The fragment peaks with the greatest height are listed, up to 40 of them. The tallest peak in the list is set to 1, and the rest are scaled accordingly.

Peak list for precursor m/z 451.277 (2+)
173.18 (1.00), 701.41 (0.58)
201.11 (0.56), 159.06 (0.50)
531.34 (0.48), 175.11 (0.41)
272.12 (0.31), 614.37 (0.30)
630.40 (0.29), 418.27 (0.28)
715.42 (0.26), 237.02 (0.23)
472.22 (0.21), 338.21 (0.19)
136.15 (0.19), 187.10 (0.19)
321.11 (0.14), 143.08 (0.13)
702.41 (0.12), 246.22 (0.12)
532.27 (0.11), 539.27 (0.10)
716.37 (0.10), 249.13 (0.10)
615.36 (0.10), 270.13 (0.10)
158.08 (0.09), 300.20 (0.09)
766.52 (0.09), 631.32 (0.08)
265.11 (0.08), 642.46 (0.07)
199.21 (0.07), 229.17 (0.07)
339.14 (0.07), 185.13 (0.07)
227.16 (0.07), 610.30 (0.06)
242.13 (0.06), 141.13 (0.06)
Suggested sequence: SLAVITAAR (99%)
Modifications: none; Formula: C39H72N12O12; Calculated monoisotopic mass: 900.5393 Da; Share of listed intensity explained: 57%; Bond coverage: 6 of 8; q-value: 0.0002; Organism: Mycolicibacterium smegmatis; Measured neutral mass: 900.539 Da; Residues the ladder does not order: S1-L2, T6-A7
What each peak is: {"y1-NH3": 158.08, "a2": 173.18, "y1": 175.11, "b2": 201.11, "y2-NH3": 229.17, "y2": 246.22, "b3": 272.12, "y3-NH3": 300.20, "y4": 418.27, "y5": 531.34, "y5 M+1": 532.27, "y6": 630.40, "y6 M+1": 631.32, "y7": 701.41, "y7 M+1": 702.41}

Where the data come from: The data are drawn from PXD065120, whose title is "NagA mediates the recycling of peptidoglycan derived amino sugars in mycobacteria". The sample was sourced from Mycolicibacterium smegmatis. Sample conditions: material: whole cells; medium: Middlebrook 7H9; time: mid-exponential phase (OD600 0.8); genotype: nagA deletion mutant. The protease used was trypsin. The instrument in this experiment was Orbitrap Fusion. Expect fragment mass errors of up to 0.5 m/z.